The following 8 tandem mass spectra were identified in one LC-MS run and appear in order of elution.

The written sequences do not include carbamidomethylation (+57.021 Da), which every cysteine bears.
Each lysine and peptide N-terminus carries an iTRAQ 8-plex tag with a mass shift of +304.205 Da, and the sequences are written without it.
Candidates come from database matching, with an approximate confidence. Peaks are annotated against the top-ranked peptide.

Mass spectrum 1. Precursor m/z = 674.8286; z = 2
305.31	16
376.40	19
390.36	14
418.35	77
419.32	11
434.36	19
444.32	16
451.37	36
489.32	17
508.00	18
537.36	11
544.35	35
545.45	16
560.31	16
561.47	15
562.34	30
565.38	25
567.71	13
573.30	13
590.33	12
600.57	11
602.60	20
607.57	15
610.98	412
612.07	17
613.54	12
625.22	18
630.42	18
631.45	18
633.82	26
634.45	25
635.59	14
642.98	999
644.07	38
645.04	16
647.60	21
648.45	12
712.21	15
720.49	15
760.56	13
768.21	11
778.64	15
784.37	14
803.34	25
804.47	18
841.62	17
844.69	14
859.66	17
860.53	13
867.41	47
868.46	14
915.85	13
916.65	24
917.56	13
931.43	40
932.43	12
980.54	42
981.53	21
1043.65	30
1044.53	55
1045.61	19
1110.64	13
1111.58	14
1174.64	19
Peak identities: 931.43 y(7)+ | 418.35 b(1)+ +L | 565.38 b(2)+ +F | 419.32 b(1)+ M+1 | 932.43 y(7)+ M+1
Peptide: LFM[Oxidation]EM[Oxidation]ADR
Certainty: 0.90
Bond coverage: 2 of 7

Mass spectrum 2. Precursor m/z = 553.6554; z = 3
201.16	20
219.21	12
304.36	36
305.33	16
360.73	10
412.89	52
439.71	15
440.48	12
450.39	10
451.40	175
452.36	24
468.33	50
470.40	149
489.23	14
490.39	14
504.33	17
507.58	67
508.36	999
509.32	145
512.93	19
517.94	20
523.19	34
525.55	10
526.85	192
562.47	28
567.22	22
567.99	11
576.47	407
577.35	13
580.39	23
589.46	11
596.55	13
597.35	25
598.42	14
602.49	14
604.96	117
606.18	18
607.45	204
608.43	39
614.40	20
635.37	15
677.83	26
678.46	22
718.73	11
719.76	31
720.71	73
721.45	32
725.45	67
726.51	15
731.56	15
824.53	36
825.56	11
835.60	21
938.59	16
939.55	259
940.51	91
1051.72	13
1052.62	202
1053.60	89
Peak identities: 451.40 y(1)+ +K | 508.36 y(2)+ +G | 607.45 y(3)+ +V | 304.36 y(3)++ | 835.60 y(5)+ +DL | 468.33 b(1)+ +Y | 597.35 b(2)+ +E | 725.45 b(3)+ +Q | 824.53 b(4)+ +V | 412.89 b(4)++ | 939.55 b(5)+ +D | 470.40 b(5)++ | 1052.62 b(6)+ +L | 526.85 b(6)++ | 576.47 b(7)++ +V | 604.96 b(8)++ +G | 452.36 y(1)+ M+1 | 509.32 y(2)+ M+1 | 608.43 y(3)+ M+1 | 726.51 b(3)+ M+1 | 825.56 b(4)+ M+1 | 940.51 b(5)+ M+1 | 1053.60 b(6)+ M+1
Peptide: YEQVDLVGK
Certainty: 0.99
Bond coverage: 8 of 8

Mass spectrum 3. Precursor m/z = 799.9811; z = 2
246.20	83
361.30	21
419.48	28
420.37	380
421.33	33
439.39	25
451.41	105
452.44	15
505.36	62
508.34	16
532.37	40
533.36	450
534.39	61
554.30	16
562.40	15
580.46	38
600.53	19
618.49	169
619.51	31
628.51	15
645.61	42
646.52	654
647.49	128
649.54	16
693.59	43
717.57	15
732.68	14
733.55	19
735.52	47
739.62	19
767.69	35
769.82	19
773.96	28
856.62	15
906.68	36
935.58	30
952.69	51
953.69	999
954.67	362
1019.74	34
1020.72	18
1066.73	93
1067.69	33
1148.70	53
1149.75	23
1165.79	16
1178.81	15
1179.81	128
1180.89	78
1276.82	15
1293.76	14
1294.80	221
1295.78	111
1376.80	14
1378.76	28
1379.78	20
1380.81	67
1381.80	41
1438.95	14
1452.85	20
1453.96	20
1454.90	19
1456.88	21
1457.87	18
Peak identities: 451.41 y(1)+ +K | 580.46 y(2)+ +E | 693.59 y(3)+ +L | 953.69 y(5)+ +PY | 1066.73 y(6)+ +I | 1179.81 y(7)+ +L | 420.37 b(1)+ +D | 533.36 b(2)+ +L | 646.52 b(3)+ +I | 906.68 b(5)+ +PY | 1019.74 b(6)+ +L | 1148.70 b(7)+ +E | 935.58 y(5)-H2O+ | 628.51 b(3)-H2O+ | 505.36 a(2)+ | 618.49 a(3)+ | 421.33 b(1)+ M+1 | 452.44 y(1)+ M+1 | 534.39 b(2)+ M+1 | 647.49 b(3)+ M+1 | 954.67 y(5)+ M+1 | 1020.72 b(6)+ M+1 | 1067.69 y(6)+ M+1 | 1149.75 b(7)+ M+1 | 1180.89 y(7)+ M+1
Peptide: DLIPYLEK
Certainty: 0.99
Bond coverage: 6 of 7

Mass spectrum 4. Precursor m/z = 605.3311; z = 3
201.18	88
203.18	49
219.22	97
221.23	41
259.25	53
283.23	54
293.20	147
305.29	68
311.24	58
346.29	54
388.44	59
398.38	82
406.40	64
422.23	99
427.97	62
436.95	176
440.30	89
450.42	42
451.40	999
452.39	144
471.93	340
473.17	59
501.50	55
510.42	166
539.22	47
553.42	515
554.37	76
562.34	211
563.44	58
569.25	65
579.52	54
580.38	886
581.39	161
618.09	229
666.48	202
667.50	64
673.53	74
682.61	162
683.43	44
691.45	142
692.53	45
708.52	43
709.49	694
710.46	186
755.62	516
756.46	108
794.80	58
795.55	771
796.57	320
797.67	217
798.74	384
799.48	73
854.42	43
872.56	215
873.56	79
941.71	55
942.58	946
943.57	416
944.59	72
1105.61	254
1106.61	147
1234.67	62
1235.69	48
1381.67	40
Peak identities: 451.40 y(1)+ +K | 580.38 y(2)+ +E | 709.49 y(3)+ +E | 872.56 y(4)+ +Y | 436.95 y(4)++ | 510.42 y(5)++ +F | 406.40 b(1)+ +T | 666.48 b(3)+ +FL | 795.55 b(4)+ +E | 398.38 b(4)++ | 942.58 b(5)+ +F | 471.93 b(5)++ | 1105.61 b(6)+ +Y | 1234.67 b(7)+ +E | 618.09 b(7)++ | 682.61 b(8)++ +E | 562.34 y(2)-H2O+ | 691.45 y(3)-H2O+ | 427.97 y(4)-H2O++ | 501.50 y(5)-H2O++ | 673.53 b(8)-H2O++ | 553.42 b(2)+ or b(6)++ | 452.39 y(1)+ M+1 | 581.39 y(2)+ M+1 | 667.50 b(3)+ M+1 | 710.46 y(3)+ M+1 | 796.57 b(4)+ M+1 | 873.56 y(4)+ M+1 | 943.57 b(5)+ M+1 | 1106.61 b(6)+ M+1 | 1235.69 b(7)+ M+1
Peptide: TFLEFYEEK
Certainty: 0.99
Bond coverage: 7 of 8

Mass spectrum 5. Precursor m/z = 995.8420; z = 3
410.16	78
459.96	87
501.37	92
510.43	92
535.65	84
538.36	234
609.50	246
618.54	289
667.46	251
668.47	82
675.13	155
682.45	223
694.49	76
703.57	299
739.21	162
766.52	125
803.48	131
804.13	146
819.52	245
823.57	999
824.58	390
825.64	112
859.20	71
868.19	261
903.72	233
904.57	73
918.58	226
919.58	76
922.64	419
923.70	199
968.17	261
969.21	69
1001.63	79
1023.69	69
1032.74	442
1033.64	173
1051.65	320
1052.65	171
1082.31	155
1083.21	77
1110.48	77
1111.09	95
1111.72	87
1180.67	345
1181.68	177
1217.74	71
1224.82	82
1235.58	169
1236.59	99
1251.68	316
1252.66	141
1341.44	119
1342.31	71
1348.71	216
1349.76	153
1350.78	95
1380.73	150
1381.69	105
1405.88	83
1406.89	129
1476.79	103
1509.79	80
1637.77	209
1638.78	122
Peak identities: 538.36 y(4)+ | 667.46 y(5)+ +E | 766.52 y(6)+ +V | 823.57 y(7)+ +G | 922.64 y(8)+ +V | 1051.65 y(9)+ +E | 1180.67 y(10)+ +E | 1251.68 y(11)+ +A | 1380.73 y(12)+ +E | 1509.79 y(13)+ +E | 1637.77 y(15)+ +GA | 682.45 b(3)+ +TFE | 819.52 b(4)+ +H | 410.16 b(4)++ | 918.58 b(5)+ +V | 459.96 b(5)++ | 510.43 b(6)++ +T | 1235.58 b(8)+ +SE | 618.54 b(8)++ | 1348.71 b(9)+ +I | 675.13 b(9)++ | 1405.88 b(10)+ +G | 703.57 b(10)++ | 1476.79 b(11)+ +A | 739.21 b(11)++ | 803.48 b(12)++ +E | 868.19 b(13)++ +E | 903.72 b(14)++ +A | 968.17 b(15)++ +E | 1032.74 b(16)++ +E | 1082.31 b(17)++ +V | 1110.48 b(18)++ +G | 1224.82 b(20)++ +VE | 1001.63 b(6)-H2O+ | 859.20 b(13)-H2O++ | 1023.69 b(16)-H2O++ | 668.47 y(5)+ M+1 | 824.58 y(7)+ M+1 | 919.58 b(5)+ M+1 | 923.70 y(8)+ M+1 | 1052.65 y(9)+ M+1 | 1181.68 y(10)+ M+1 | 1236.59 b(8)+ M+1 | 1252.66 y(11)+ M+1 | 1381.69 y(12)+ M+1 | 1638.78 y(15)+ M+1
Peptide: TFEHVTSEIGAEEAEEVGVEHLLR
Certainty: 0.99
Bond coverage: 17 of 23

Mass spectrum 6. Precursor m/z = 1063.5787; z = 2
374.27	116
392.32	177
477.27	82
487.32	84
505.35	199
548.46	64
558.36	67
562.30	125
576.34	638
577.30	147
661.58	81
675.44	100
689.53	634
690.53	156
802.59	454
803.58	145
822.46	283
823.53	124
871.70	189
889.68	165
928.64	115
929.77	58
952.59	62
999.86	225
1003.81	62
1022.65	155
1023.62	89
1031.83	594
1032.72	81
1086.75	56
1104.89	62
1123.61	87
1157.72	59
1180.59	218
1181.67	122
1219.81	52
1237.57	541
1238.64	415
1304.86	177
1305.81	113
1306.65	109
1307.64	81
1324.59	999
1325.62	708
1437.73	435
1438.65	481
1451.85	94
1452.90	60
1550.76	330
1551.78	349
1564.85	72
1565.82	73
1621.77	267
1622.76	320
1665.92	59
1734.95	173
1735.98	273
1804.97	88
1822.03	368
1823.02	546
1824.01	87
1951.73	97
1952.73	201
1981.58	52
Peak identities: 562.30 y(5)+ | 675.44 y(6)+ +I | 822.46 y(7)+ +F | 1022.65 y(9)+ +AE | 1123.61 y(10)+ +T | 1180.59 y(11)+ +G | 1237.57 y(12)+ +G | 1324.59 y(13)+ +S | 1437.73 y(14)+ +L | 1550.76 y(15)+ +L | 1621.77 y(16)+ +A | 1734.95 y(17)+ +L | 392.32 b(1)+ +S | 505.35 b(2)+ +L | 576.34 b(3)+ +A | 689.53 b(4)+ +L | 802.59 b(5)+ +L | 889.68 b(6)+ +S | 1003.81 b(8)+ +GG | 1304.86 b(11)+ +TAE | 1451.85 b(12)+ +F | 1564.85 b(13)+ +I | 1665.92 b(14)+ +T | 487.32 b(2)-H2O+ | 558.36 b(3)-H2O+ | 871.70 b(6)-H2O+ | 928.64 b(7)-H2O+ | 1086.75 b(9)-H2O+ | 1157.72 b(10)-H2O+ | 477.27 a(2)+ | 548.46 a(3)+ | 661.58 a(4)+ | 577.30 b(3)+ M+1 | 690.53 b(4)+ M+1 | 803.58 b(5)+ M+1 | 823.53 y(7)+ M+1 | 929.77 b(7)-H2O+ M+1 | 1023.62 y(9)+ M+1 | 1181.67 y(11)+ M+1 | 1238.64 y(12)+ M+1 | 1305.81 b(11)+ M+1 | 1325.62 y(13)+ M+1 | 1438.65 y(14)+ M+1 | 1452.90 b(12)+ M+1 | 1551.78 y(15)+ M+1 | 1565.82 b(13)+ M+1 | 1622.76 y(16)+ M+1
Peptide: SLALLSGGTAEFITGNDR
Certainty: 0.90
Bond coverage: 13 of 17

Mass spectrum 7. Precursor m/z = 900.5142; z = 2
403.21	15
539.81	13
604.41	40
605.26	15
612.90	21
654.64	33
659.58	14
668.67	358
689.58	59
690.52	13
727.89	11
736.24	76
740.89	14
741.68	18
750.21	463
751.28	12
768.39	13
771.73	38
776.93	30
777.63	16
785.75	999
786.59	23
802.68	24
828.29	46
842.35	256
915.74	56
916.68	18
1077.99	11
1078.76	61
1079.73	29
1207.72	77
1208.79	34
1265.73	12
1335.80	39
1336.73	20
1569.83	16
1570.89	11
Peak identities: 689.58 b(3)+ +IRD | 802.68 b(4)+ +L | 915.74 b(5)+ +L | 1078.76 b(6)+ +Y | 1207.72 b(7)+ +E | 604.41 b(7)++ | 1335.80 b(8)+ +Q | 668.67 b(8)++ | 750.21 b(9)++ +Y | 842.35 b(11)++ +AI | 785.75 b(10)++ or b(4)-NH3+ | 690.52 b(3)+ M+1 | 916.68 b(5)+ M+1 | 1079.73 b(6)+ M+1 | 1336.73 b(8)+ M+1
Peptide: IRDLLYEQYAIV
Certainty: 0.99
Bond coverage: 8 of 11

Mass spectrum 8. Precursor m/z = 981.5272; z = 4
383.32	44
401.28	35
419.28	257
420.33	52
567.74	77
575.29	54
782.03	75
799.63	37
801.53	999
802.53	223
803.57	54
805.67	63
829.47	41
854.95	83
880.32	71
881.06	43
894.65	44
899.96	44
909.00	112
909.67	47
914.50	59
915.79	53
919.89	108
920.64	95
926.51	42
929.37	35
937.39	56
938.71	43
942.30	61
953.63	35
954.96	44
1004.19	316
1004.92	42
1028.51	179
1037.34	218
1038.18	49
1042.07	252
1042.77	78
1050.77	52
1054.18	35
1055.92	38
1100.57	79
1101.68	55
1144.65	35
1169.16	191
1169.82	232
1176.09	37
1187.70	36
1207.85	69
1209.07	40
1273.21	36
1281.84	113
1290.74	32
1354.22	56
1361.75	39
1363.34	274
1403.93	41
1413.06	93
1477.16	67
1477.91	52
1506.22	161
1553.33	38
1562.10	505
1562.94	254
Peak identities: 419.28 y(3)+ +PFR | 801.53 y(7)+ | 914.50 y(8)+ +L | 1100.57 y(10)+ +EG | 1273.21 y(22)++ | 782.03 b(9)++ | 919.89 b(11)++ +FE | 1037.34 b(13)++ +SF | 1207.85 b(16)++ +PED | 1562.10 b(22)++ | 953.63 y(9)-H2O+ | 420.33 y(3)+ M+1 | 802.53 y(7)+ M+1 | 1101.68 y(10)+ M+1
Peptide: QAVKVPFALFESFPEDFYVEGLPEGVPFR
Certainty: 0.90
Bond coverage: 9 of 28

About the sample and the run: The sample comes from Rattus rattus. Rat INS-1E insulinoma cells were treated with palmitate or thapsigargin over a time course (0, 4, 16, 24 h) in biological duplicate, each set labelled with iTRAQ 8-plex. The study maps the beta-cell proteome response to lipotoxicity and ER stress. Recorded for this sample: material: INS-1E insulinoma cells; strain: INS-1E. Proteins were digested with trypsin. Fragmentation was carried out by CID, with LTQ Orbitrap Velos as the instrument. Fragment masses are of low resolution, good to about 0.5 m/z.